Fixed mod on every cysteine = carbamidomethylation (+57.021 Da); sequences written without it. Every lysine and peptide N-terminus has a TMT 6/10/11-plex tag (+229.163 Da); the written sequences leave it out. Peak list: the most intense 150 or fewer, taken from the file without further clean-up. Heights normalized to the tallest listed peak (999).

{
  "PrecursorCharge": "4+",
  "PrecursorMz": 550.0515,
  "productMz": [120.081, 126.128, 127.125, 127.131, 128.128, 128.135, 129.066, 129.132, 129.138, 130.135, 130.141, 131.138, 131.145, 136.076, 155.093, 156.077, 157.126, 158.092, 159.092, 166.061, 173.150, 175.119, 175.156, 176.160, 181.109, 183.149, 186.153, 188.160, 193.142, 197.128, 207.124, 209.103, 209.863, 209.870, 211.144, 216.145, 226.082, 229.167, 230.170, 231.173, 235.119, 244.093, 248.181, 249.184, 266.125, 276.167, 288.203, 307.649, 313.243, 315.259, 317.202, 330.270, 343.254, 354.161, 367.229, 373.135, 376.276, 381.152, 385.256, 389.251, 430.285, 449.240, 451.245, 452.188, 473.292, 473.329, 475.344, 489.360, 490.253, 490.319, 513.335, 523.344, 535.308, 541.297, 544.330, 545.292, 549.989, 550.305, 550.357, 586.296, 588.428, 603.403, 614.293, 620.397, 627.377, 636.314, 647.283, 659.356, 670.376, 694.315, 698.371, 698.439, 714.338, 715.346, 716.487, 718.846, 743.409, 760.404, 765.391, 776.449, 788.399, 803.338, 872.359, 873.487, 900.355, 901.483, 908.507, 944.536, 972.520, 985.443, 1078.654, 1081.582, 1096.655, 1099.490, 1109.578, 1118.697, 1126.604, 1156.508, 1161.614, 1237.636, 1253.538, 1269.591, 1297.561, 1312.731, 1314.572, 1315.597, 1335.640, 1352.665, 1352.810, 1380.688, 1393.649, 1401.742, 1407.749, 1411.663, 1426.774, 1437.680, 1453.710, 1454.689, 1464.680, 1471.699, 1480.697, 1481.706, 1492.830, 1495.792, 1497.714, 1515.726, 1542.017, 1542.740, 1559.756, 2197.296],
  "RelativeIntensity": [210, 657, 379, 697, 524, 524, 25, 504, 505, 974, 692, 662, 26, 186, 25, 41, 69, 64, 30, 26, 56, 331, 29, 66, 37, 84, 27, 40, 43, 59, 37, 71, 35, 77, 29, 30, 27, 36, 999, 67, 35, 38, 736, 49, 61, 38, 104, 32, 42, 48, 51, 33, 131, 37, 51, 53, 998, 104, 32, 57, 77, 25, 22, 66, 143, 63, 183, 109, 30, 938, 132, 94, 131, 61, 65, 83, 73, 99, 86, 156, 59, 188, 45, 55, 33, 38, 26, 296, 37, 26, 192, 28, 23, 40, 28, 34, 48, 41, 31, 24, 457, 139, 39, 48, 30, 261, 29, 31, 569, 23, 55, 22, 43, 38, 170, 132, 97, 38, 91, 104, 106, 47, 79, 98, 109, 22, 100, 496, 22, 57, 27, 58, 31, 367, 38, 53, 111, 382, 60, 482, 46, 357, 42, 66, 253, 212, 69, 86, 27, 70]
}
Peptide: SLNDEIAHQDELINK
Confidence: confident, 99%
Formula: C89[13C]8H159N23[15N]2O32
Calculated mass: 2196.1792 Da
Explained intensity: 59%
Cleavages seen: 14 of 14
Measured neutral mass: 2196.177 Da
Residues the ladder does not order: none
Fragment matches: 376.276 is y1, 490.319 is y2, 603.403 is y3, 716.487 is y4, 317.202 is b1, 430.285 is b2, 544.330 is b3, 659.356 is b4, 788.399 is b5, 901.483 is b6, 972.520 is b7, 1109.578 is b8, 1237.636 is b9, 1352.665 is b10, 1481.706 is b11, 473.292 is y2-NH3, 1335.640 is b10-NH3, 1464.680 is b11-NH3, 760.404 is a5, 873.487 is a6, 1081.582 is a8, 1453.710 is a11, 373.135 is internal QDE, 381.152 is internal HQD, 452.188 is internal AHQD, 230.170 is intact tag, 126.128 is tag reporter, 127.125 is tag reporter, 127.131 is tag reporter, 128.128 is tag reporter, 128.135 is tag reporter, 129.132 is tag reporter, 129.138 is tag reporter, 130.135 is tag reporter, 130.141 is tag reporter, 131.138 is tag reporter, 131.145 is tag reporter, 231.173 is intact tag isotope

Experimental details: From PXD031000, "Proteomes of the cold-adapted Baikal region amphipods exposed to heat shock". The sample: organism: Eulimnogammarus verrucosus; material: whole body; mixed conditions: heat shock (24.6 °C, 24 h), control 6 °C before and after exposition, pooled reference. Cleavage enzyme: trypsin. Recorded on Q Exactive. Peaks come from MaxQuant's processed lists, in which most multiply charged fragments are given as 1+.